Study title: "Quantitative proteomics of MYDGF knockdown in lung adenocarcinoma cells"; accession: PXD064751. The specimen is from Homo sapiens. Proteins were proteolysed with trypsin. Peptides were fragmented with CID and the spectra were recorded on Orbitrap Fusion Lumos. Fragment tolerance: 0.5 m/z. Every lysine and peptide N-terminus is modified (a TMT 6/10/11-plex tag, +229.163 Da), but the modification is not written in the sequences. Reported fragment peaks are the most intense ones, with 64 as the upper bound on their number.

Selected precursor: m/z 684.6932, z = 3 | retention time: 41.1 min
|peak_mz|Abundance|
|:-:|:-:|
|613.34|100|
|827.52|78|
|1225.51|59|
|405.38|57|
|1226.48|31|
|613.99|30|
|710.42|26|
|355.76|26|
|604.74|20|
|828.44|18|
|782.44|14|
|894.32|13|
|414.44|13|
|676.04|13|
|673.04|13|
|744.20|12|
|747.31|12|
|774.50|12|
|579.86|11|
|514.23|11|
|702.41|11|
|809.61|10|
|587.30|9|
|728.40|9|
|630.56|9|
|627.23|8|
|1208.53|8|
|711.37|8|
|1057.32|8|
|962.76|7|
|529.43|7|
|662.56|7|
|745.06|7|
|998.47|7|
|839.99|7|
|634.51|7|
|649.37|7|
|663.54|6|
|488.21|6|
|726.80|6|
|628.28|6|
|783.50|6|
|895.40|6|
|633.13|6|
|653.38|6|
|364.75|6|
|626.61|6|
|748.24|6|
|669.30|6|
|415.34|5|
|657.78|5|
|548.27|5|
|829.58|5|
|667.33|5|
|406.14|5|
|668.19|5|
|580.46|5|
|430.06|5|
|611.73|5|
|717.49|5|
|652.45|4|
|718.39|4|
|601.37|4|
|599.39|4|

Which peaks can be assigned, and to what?
y6 at 747.31, y7 +F at 894.32, y8²⁺ +Y at 529.43, y10 +PA at 1225.51, y10²⁺ at 613.34, b3 +NAV at 514.23, b4 +I at 627.23, b5 +T at 728.40, b6 +V at 827.52, b6²⁺ at 414.44, b9²⁺ +PAY at 579.86, b10²⁺ +F at 653.38, y10-NH3 at 1208.53, a4 at 599.39, y10-NH3²⁺ or y10-H2O²⁺ at 604.74, b5-H2O or b11²⁺ at 710.42, y6 iso1 at 748.24, b6 iso1 at 828.44, y7 iso1 at 895.40, y10 iso1 at 1226.48

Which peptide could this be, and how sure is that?
  NAVITVPAYFNDSQRQ - 0.90

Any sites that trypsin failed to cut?
Cleavage was missed after R15, for a total of 1.

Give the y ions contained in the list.
y6, y7, y8 and y10.